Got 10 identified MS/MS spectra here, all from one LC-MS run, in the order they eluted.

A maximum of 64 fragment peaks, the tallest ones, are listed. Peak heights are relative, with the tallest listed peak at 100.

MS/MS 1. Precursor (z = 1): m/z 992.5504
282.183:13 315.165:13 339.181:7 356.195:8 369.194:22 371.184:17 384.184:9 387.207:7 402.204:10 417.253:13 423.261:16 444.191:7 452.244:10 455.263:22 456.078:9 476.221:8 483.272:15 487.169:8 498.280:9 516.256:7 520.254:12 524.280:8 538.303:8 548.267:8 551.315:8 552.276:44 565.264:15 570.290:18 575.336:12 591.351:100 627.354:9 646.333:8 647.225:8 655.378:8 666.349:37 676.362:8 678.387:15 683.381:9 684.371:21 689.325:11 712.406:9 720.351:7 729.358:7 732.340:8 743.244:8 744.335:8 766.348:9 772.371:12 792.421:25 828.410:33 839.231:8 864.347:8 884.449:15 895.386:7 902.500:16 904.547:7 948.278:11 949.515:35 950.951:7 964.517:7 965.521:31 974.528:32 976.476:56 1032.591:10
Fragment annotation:
423.261	y3 +IYK
591.351	y5 +PA
678.387	y6 +S
792.421	y7 +N
315.165	b3 +TVN
402.204	b4 +S
570.290	b6 +PA
683.381	b7 +I
384.184	b4-H2O
552.276	b6-H2O
666.349	b7-NH3
828.410	b8-H2O
655.378	a7
974.528	precursor-H2O
282.183	int. PAI
Peptide call: TVNSPAIYK [high]
Cleavages seen: 5 of 8 | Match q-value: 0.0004 | Residues whose order the peaks leave open: T1-V2, P5-A6, Y8-K9

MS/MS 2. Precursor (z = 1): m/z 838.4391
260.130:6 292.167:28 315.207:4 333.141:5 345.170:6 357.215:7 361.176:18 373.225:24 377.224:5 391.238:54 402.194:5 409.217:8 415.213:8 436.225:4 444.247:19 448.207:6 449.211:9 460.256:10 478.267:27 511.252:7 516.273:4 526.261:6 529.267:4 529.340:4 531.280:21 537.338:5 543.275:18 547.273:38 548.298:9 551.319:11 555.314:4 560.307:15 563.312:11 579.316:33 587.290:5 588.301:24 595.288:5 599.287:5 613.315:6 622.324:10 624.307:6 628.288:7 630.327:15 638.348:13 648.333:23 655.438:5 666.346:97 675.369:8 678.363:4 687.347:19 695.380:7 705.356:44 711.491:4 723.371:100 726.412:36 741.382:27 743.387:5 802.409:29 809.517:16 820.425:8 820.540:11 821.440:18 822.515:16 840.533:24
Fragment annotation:
260.130	y3 +SGP
361.176	y4 +T
448.207	y5 +S
547.273	y6 +V
675.369	y7 +K
292.167	b2 +YK
391.238	b3 +V
478.267	b4 +S
579.316	b5 +T
666.346	b6 +S
723.371	b7 +G
529.267	y6-H2O
460.256	b4-H2O
648.333	b6-H2O
705.356	b7-H2O
551.319	a5
638.348	a6
695.380	a7
820.425	precursor-H2O
315.207	int. KVS
333.141	int. STSG
Peptide call: YKVSTSGP [high]
Cleavages seen: 7 of 7 | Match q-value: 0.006 | Residues whose order the peaks leave open: none

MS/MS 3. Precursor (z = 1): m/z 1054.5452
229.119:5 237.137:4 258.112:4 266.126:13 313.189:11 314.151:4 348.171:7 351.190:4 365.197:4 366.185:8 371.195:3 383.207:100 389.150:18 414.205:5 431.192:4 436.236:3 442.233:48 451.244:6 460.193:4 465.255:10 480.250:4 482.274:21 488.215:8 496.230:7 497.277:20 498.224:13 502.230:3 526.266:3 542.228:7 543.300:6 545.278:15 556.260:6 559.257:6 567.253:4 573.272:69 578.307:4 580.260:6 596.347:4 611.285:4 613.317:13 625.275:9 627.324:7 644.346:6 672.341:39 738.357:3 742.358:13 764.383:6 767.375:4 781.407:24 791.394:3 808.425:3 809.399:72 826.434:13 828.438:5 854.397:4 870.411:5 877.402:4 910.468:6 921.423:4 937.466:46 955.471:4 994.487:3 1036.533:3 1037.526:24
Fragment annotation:
383.207	y3 +HQV
482.274	y4 +V
613.317	y5 +M
742.358	y6 +E
870.411	y7 +Q
313.189	b3 +ALQ
442.233	b4 +E
573.272	b5 +M
672.341	b6 +V
809.399	b7 +H
937.466	b8 +Q
365.197	y3-H2O
465.255	y4-NH3
791.394	b7-H2O
545.278	a5
644.346	a6
781.407	a7
1036.533	precursor-H2O
1037.526	precursor-NH3
237.137	int. VH
258.112	int. QE
266.126	int. HQ
371.195	int. LQE
389.150	int. QEM
488.215	int. QEMV
496.230	int. MVHQ
502.230	int. LQEM
Peptide call: ALQEMVHQV [high]
Cleavages seen: 7 of 8 | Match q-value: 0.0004 | Residues whose order the peaks leave open: A1-L2

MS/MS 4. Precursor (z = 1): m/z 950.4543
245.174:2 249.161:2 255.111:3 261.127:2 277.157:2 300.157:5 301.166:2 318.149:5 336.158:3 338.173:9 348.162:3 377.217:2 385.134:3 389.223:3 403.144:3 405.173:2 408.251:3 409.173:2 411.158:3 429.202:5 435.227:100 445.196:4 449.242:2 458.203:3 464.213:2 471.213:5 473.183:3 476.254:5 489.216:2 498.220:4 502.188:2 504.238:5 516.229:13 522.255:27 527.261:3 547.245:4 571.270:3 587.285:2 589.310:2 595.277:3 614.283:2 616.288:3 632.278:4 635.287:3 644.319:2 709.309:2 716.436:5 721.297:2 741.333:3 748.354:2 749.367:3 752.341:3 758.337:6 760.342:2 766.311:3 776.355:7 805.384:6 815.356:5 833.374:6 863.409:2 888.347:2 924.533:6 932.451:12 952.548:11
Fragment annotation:
338.173	y3 +YGV
435.227	y4 +P
522.255	y5 +S
300.157	b3 +ALD
429.202	b4 +E
516.229	b5 +S
776.355	b7 +PY
833.374	b8 +G
504.238	y5-H2O
498.220	b5-H2O
595.277	b6-H2O
758.337	b7-H2O
815.356	b8-H2O
748.354	a7
805.384	a8
932.451	precursor-H2O
261.127	int. PY
318.149	int. PYG
348.162	int. SPY
405.173	int. SPYG
445.196	int. LDES
Peptide call: ALDESPYGV [high]
Cleavages seen: 6 of 8 | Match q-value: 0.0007 | Residues whose order the peaks leave open: A1-D3

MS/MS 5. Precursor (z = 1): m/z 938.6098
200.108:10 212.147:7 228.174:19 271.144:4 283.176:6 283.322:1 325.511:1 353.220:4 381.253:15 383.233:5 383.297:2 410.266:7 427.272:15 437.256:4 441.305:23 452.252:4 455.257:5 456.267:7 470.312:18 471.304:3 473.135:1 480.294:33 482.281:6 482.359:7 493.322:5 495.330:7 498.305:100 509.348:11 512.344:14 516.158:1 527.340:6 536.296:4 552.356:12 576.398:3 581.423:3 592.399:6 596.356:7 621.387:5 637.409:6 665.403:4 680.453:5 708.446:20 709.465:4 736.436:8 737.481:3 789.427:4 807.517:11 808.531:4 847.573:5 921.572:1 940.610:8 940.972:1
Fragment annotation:
441.305	y4
512.344	y5 +A
200.108	b2 +AQ
427.272	b4 +VK
498.305	b5 +A
708.446	b7 +PL
807.517	b8 +V
480.294	b5-H2O
470.312	a5
680.453	a7
921.572	precursor-NH3
228.174	int. VK
381.253	int. APLV
808.531	b8+i
Peptide call: AQVKAPLVL [high]
Cleavages seen: 5 of 8 | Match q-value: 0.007 | Residues whose order the peaks leave open: A1-Q2, V3-K4, P6-L7

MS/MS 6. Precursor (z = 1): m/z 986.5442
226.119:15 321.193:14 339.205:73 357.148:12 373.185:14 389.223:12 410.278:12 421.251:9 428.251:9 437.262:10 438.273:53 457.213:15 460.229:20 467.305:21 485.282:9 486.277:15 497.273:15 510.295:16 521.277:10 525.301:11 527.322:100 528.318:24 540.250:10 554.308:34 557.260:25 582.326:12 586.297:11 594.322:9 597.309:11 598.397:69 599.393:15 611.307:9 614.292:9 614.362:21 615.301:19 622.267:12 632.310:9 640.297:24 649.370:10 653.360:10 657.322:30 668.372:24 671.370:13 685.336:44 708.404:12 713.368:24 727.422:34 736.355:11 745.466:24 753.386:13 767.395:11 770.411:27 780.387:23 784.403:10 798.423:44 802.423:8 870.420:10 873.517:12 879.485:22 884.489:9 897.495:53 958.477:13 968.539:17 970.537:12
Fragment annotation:
527.322	y5
614.362	y6 +S
671.370	y7 +G
802.423	y8 +M
373.185	b4
460.229	b5 +S
557.260	b6 +P
685.336	b7 +Q
798.423	b8 +L
897.495	b9 +V
510.295	y5-NH3
597.309	y6-NH3
653.360	y7-H2O
784.403	y8-H2O
780.387	b8-H2O
879.485	b9-H2O
968.539	precursor-H2O
339.205	int. PQL
438.273	int. PQLV
528.318	y5+i
Peptide call: ALMGSPQLVA [high]
Cleavages seen: 8 of 9 | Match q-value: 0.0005 | Residues whose order the peaks leave open: A1-L2

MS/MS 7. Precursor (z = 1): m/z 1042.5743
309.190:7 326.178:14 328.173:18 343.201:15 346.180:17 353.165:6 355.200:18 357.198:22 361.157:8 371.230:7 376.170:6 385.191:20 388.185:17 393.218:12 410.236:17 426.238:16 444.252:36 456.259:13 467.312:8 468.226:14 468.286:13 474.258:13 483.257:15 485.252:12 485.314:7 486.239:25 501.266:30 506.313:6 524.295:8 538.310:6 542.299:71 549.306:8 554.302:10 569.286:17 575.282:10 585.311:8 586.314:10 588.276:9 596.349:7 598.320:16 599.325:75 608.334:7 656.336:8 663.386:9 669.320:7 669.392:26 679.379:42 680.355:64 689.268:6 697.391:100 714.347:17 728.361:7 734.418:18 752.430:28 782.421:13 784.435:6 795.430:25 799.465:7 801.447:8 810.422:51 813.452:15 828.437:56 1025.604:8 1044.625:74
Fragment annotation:
346.180	y3 +MPV
542.299	y5 +PV
599.325	y6 +G
813.452	y8 +LT
343.201	b3 +TQL
444.252	b4 +T
501.266	b5 +G
598.320	b6 +P
697.391	b7 +V
828.437	b8 +M
328.173	y3-H2O
795.430	y8-H2O
483.257	b5-H2O
679.379	b7-H2O
680.355	b7-NH3
810.422	b8-H2O
669.392	a7
355.200	int. TGPV
385.191	int. GPVM
Peptide call: TQLTGPVMPV [high]
Cleavages seen: 7 of 9 | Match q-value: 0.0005 | Residues whose order the peaks leave open: T1-Q2, P9-V10

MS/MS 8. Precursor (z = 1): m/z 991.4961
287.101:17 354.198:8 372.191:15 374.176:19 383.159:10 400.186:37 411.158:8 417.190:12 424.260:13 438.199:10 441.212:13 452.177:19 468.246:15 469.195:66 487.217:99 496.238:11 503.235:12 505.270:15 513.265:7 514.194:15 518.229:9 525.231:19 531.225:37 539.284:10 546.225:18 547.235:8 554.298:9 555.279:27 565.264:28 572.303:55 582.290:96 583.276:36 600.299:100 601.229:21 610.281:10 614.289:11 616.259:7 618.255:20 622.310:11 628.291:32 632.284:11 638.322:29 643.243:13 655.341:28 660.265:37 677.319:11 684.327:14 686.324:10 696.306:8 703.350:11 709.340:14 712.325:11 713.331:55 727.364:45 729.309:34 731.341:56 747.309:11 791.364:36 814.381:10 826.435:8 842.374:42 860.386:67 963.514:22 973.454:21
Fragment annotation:
505.270	y4
677.319	y6 +GD
791.364	y7 +N
372.191	b4
487.217	b5 +D
600.299	b6 +L
731.341	b7 +M
860.386	b8 +E
374.176	y3-H2O
582.290	b6-H2O
583.276	b6-NH3
713.331	b7-H2O
842.374	b8-H2O
572.303	a6
703.350	a7
287.101	int. NGD
400.186	int. INGD
Peptide call: SINGDLMEL [high]
Cleavages seen: 7 of 8 | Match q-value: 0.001 | Residues whose order the peaks leave open: S1-I2

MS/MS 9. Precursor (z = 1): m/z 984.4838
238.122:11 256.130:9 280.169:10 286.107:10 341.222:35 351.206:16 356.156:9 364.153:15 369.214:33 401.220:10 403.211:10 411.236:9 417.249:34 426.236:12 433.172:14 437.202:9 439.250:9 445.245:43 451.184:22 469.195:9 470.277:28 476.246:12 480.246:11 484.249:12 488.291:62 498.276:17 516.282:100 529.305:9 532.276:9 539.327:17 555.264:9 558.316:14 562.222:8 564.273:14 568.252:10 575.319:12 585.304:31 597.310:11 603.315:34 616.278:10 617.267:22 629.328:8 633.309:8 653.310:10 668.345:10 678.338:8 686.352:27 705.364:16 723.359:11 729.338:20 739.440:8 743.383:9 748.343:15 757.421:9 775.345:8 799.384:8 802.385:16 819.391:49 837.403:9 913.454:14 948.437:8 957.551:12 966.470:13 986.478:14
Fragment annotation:
469.195	y4
256.130	b3 +APS
369.214	b4 +L
516.282	b5 +F
603.315	b6 +S
819.391	b8 +TD
364.153	y3-H2O
451.184	y4-H2O
351.206	b4-H2O
498.276	b5-H2O
585.304	b6-H2O
686.352	b7-H2O
341.222	a4
488.291	a5
575.319	a6
445.245	int. PSLF
532.276	int. PSLFS
Peptide call: APSLFSTDF [high]
Cleavages seen: 5 of 8 | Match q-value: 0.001 | Residues whose order the peaks leave open: A1-S3, T7-D8

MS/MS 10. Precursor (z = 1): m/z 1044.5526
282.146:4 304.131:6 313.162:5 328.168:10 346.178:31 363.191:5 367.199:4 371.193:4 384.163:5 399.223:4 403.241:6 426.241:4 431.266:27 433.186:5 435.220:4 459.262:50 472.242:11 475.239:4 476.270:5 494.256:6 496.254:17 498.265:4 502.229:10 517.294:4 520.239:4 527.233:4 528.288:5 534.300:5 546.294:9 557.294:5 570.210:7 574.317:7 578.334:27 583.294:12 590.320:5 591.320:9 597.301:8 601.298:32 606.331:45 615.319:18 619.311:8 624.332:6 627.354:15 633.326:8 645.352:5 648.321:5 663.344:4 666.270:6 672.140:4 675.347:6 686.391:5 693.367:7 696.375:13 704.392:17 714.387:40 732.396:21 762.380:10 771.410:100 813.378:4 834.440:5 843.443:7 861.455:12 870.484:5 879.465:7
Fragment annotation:
426.241	y3 +LFF
771.410	y6 +PTF
870.484	y7 +V
371.193	b4
472.242	b5 +T
619.311	b6 +F
732.396	b7 +L
879.465	b8 +F
601.298	b6-H2O
714.387	b7-H2O
861.455	b8-H2O
591.320	a6
704.392	a7
328.168	int. PTF-H2O
346.178	int. PTF
459.262	int. PTFL
606.331	int. PTFLF
Peptide call: SSVPTFLFF [high]
Cleavages seen: 7 of 8 | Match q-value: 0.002 | Residues whose order the peaks leave open: none

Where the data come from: organism=Homo sapiens. Conditions of this sample: material: pancreatic islets; clinical group: non-diabetic donor; treatment: none (untreated); extract: HLA class I-bound peptides (W6/32 immunoprecipitation). Peptides analyzed as is, no protease digest. The instrument used was timsTOF SCP.